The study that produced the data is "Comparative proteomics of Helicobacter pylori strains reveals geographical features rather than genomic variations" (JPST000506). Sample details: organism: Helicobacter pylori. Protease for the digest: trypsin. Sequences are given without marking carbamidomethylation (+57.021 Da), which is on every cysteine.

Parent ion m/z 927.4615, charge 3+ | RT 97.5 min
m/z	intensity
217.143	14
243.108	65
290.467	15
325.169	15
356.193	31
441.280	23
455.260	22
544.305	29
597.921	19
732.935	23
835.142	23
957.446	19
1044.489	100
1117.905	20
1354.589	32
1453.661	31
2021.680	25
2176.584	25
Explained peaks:
1044.489,y10
243.108,int(GGGA)
1354.589,y12
356.193,b5
1453.661,y13
Assignment: IGGGAIVSLSSTGNLVYM[Oxidation]PNYAGHGNSK, probability 0.60
Neutral mass: 2779.363 Da